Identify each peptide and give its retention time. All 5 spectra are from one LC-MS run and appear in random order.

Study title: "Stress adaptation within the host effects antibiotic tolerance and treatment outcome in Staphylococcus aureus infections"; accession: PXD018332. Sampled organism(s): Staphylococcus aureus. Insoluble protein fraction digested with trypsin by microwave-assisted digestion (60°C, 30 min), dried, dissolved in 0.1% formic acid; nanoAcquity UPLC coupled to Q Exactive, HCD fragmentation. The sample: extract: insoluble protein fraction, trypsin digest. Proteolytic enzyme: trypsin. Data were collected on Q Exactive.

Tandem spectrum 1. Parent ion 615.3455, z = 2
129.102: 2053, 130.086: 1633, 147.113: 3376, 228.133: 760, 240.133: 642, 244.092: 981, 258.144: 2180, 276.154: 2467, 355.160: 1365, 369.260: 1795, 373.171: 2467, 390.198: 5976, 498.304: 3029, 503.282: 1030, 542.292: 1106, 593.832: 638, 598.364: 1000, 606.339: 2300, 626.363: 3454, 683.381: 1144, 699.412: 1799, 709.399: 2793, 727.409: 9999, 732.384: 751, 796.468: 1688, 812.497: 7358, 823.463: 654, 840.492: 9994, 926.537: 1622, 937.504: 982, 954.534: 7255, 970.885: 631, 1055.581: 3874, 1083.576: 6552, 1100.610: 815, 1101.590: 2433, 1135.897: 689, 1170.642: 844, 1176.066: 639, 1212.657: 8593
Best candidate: RVIEQTINEK (0.99)
Matched peaks:
129.102: 2053 (y1-H2O), 130.086: 1633 (y1-NH3), 147.113: 3376 (y1), 228.133: 760 (internal-IN), 240.133: 642 (?), 244.092: 981 (internal-NE), 258.144: 2180 (y2-H2O), 276.154: 2467 (y2), 355.160: 1365 (?), 369.260: 1795 (b3), 373.171: 2467 (y3-NH3), 390.198: 5976 (y3), 498.304: 3029 (b4), 503.282: 1030 (y4), 542.292: 1106 (b9(2+)), 593.832: 638 (?), 598.364: 1000 (a5), 606.339: 2300 (precursor-H2O(2+)), 626.363: 3454 (b5), 683.381: 1144 (?), 699.412: 1799 (a6), 709.399: 2793 (b6-H2O), 727.409: 9999 (b6), 732.384: 751 (y6), 796.468: 1688 (?), 812.497: 7358 (a7), 823.463: 654 (b7-NH3), 840.492: 9994 (b7), 926.537: 1622 (a8), 937.504: 982 (b8-NH3), 954.534: 7255 (b8), 970.885: 631 (?), 1055.581: 3874 (a9), 1083.576: 6552 (b9), 1100.610: 815 (?), 1101.590: 2433 (?), 1135.897: 689 (?), 1170.642: 844 (?), 1176.066: 639 (?), 1212.657: 8593 (?)
Elution time: 19.3 minutes

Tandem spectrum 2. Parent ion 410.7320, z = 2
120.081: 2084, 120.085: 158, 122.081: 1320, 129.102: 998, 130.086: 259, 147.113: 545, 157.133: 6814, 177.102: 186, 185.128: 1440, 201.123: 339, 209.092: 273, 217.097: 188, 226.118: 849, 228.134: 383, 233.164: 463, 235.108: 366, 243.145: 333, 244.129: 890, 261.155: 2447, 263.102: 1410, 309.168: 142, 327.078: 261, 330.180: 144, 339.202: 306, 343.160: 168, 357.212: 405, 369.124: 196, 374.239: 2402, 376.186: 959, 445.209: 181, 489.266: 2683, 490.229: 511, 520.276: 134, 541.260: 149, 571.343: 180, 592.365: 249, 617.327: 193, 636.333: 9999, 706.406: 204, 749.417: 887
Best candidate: ALFDLNK (0.99)
Matched peaks:
120.081: 2084 (F immonium), 120.085: 158 (?), 122.081: 1320 (?), 129.102: 998 (y1-H2O), 130.086: 259 (y1-NH3), 147.113: 545 (y1), 157.133: 6814 (a2), 177.102: 186 (?), 185.128: 1440 (b2), 201.123: 339 (?), 209.092: 273 (?), 217.097: 188 (?), 226.118: 849 (?), 228.134: 383 (internal-LN), 233.164: 463 (?), 235.108: 366 (internal-FD-CO), 243.145: 333 (y2-H2O), 244.129: 890 (y2-NH3), 261.155: 2447 (y2), 263.102: 1410 (internal-FD), 309.168: 142 (?), 327.078: 261 (?), 330.180: 144 (?), 339.202: 306 (?), 343.160: 168 (internal-DLN), 357.212: 405 (y3-NH3), 369.124: 196 (?), 374.239: 2402 (y3), 376.186: 959 (internal-LFD), 445.209: 181 (?), 489.266: 2683 (y4), 490.229: 511 (internal-FDLN), 520.276: 134 (?), 541.260: 149 (?), 571.343: 180 (?), 592.365: 249 (?), 617.327: 193 (?), 636.333: 9999 (y5), 706.406: 204 (?), 749.417: 887 (y6)
Elution time: 46.5 minutes

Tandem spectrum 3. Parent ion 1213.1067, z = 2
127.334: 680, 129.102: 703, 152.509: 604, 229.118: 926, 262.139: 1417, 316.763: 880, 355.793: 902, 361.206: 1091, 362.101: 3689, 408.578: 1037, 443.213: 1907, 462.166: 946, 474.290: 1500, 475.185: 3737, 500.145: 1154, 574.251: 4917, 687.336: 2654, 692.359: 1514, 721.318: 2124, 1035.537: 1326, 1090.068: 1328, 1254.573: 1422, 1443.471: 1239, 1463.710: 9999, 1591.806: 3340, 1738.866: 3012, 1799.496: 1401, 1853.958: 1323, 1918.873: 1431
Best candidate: MDDIVLFKPLSIDDMSMIVDK (0.99)
Matched peaks:
127.334: 680 (?), 129.102: 703 (y1-H2O), 152.509: 604 (?), 229.118: 926 (internal-DI), 262.139: 1417 (y2), 316.763: 880 (?), 355.793: 902 (?), 361.206: 1091 (y3), 362.101: 3689 (b3), 408.578: 1037 (?), 443.213: 1907 (internal-DDIV), 462.166: 946 (?), 474.290: 1500 (y4), 475.185: 3737 (b4), 500.145: 1154 (?), 574.251: 4917 (b5), 687.336: 2654 (b6), 692.359: 1514 (y6), 721.318: 2124 (?), 1035.537: 1326 (?), 1090.068: 1328 (y19(2+)), 1254.573: 1422 (?), 1443.471: 1239 (?), 1463.710: 9999 (y13), 1591.806: 3340 (y14), 1738.866: 3012 (y15), 1799.496: 1401 (?), 1853.958: 1323 (?), 1918.873: 1431 (?)
Elution time: 84.0 minutes

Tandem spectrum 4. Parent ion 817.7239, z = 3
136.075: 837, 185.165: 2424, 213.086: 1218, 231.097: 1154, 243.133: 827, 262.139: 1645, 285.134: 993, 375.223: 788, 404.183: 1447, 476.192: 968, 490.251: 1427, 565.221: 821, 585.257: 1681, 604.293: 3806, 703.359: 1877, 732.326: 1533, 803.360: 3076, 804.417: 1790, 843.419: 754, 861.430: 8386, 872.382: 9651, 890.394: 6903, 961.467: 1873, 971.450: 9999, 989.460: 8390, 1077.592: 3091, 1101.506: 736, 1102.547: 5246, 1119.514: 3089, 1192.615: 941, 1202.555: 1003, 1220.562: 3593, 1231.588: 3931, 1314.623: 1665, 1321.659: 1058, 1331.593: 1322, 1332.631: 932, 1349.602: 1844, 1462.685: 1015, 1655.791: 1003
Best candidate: HFHYFASVIETEEGTVNDIDK (0.99)
Matched peaks:
136.075: 837 (Y immonium), 185.165: 2424 (?), 213.086: 1218 (internal-ET-H2O), 231.097: 1154 (internal-ET), 243.133: 827 (internal-IE), 262.139: 1645 (y2), 285.134: 993 (b2), 375.223: 788 (y3), 404.183: 1447 (b3-H2O), 476.192: 968 (?), 490.251: 1427 (y4), 565.221: 821 (?), 585.257: 1681 (b4), 604.293: 3806 (y5), 703.359: 1877 (y6), 732.326: 1533 (b5), 803.360: 3076 (b6), 804.417: 1790 (?), 843.419: 754 (y8-H2O), 861.430: 8386 (y8), 872.382: 9651 (b7-H2O), 890.394: 6903 (b7), 961.467: 1873 (a8), 971.450: 9999 (b8-H2O), 989.460: 8390 (b8), 1077.592: 3091 (?), 1101.506: 736 (y10-H2O), 1102.547: 5246 (b9), 1119.514: 3089 (y10), 1192.615: 941 (?), 1202.555: 1003 (y11-H2O), 1220.562: 3593 (y11), 1231.588: 3931 (b10), 1314.623: 1665 (b11-H2O), 1321.659: 1058 (?), 1331.593: 1322 (y12-H2O), 1332.631: 932 (b11), 1349.602: 1844 (y12), 1462.685: 1015 (y13), 1655.791: 1003 (?)
Elution time: 57.9 minutes

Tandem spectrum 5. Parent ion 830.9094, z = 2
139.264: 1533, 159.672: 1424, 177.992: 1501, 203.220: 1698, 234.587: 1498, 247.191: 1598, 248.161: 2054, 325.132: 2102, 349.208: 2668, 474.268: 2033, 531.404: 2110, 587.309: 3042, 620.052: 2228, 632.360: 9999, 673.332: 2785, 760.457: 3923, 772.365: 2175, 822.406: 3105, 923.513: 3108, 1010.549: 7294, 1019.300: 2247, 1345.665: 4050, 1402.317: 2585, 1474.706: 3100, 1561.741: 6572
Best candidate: VSEGDYSYKPSVTTK (0.99)
Matched peaks:
139.264: 1533 (?), 159.672: 1424 (?), 177.992: 1501 (?), 203.220: 1698 (?), 234.587: 1498 (?), 247.191: 1598 (?), 248.161: 2054 (y2), 325.132: 2102 (?), 349.208: 2668 (y3), 474.268: 2033 (?), 531.404: 2110 (?), 587.309: 3042 (y10(2+)), 620.052: 2228 (?), 632.360: 9999 (y6), 673.332: 2785 (y12(2+)), 760.457: 3923 (y7), 772.365: 2175 (y14-H2O(2+)), 822.406: 3105 (precursor-NH3(2+)), 923.513: 3108 (y8), 1010.549: 7294 (y9), 1019.300: 2247 (?), 1345.665: 4050 (y12), 1402.317: 2585 (?), 1474.706: 3100 (y13), 1561.741: 6572 (y14)
Elution time: 26.9 minutes